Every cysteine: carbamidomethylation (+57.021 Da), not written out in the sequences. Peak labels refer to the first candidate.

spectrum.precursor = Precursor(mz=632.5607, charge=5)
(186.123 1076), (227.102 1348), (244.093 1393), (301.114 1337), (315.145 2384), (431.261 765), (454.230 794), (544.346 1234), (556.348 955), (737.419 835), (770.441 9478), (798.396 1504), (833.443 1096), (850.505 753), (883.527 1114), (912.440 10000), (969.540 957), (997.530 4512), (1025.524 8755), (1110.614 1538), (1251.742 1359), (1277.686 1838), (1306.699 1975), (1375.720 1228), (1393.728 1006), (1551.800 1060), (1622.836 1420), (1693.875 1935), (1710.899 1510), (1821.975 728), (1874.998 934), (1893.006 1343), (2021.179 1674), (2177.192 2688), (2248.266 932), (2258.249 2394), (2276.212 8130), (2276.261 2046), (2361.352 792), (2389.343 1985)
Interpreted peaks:
- y4, 431.261
- y5 +L, 544.346
- y7 +PE, 770.441
- y8 +I, 883.527
- y21, 2021.179
- b8, 798.396
- b9 +N, 912.440
- b10 +I, 1025.524
- b13 +IPA, 1306.699
- b14 +S, 1393.728
- b16 +TG, 1551.800
- b17 +A, 1622.836
- b18 +A, 1693.875
- b19 +K, 1821.975
- b20 +A, 1893.006
- b23 +VGK, 2177.192
- b24 +V, 2276.261
- b25 +I, 2389.343
- b14-H2O, 1375.720
- b20-H2O, 1874.998
- b24-H2O, 2258.249
- a10, 997.530
- a24, 2248.266
- a25, 2361.352
- int. GK, 186.123
- int. PE, 227.102
- int. PELN, 454.230
Candidate peptides:
#1 RDGRGAGQNIIPASTGAAKAVGKVIPELNGKL - secure
Modifications: none
Formula: C136H236N44O42
Cleavages seen: 16 of 31
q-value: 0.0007
Order taken from the database: R1-Q8, P12-A13, T15-G16, V21-K23, P26-E27, N29-L32

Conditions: Material from Caenorhabditis elegans was analysed. Recorded for this sample: strain: syp-4::ha(ie29); gfp::cosa-1(meIs8); genotype: HA-tagged SYP-4, GFP-tagged COSA-1; material: meiotic nuclei from germline; time: young adult (48 hours after L1); medium: peptone-enriched nematode growth medium with E. coli OP50; treatment: bait: anti-HA antibody (SYP-4::HA); extract: anti-HA immunoprecipitation, in-gel digestion. Cleaved with chymotrypsin.